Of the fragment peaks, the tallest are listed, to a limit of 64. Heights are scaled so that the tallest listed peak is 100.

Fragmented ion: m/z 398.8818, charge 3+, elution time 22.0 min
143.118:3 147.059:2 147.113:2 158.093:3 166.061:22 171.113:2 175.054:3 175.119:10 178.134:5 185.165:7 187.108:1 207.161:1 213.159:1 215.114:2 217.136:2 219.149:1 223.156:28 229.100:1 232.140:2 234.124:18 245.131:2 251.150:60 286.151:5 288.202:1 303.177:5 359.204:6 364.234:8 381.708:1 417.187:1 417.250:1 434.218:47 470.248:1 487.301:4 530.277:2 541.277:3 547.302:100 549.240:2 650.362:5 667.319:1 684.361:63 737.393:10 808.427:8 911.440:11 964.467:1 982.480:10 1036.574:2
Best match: IVACASYKPSR, probability 0.99
Modifications: none
Formula: C52H87N15O15S
Theoretical neutral mass: 1193.6227 Da
Cleavages seen: 9 of 10
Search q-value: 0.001
Source protein: Complement C5 (C5, P01031)
Location: 1402-1412
Organism: Homo sapiens
Observed mass: 1193.624 Da
Order not fixed by the main ion series: P9-S10
Fragment matches: y1-NH3 at 158.093, y1 at 175.119, a2 at 185.165, b2 at 213.159, y3 at 359.204, y4 at 487.301, y10²⁺ at 541.277, y5 at 650.362, y6 at 737.393, y7 at 808.427, y8 at 911.440, y9-H2O at 964.467, y9 at 982.480

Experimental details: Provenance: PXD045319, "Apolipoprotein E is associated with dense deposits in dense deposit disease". The material is from Homo sapiens. Sample conditions: material: laser-microdissected glomeruli (FFPE kidney biopsy); clinical group: dense deposit disease. Enzyme: trypsin.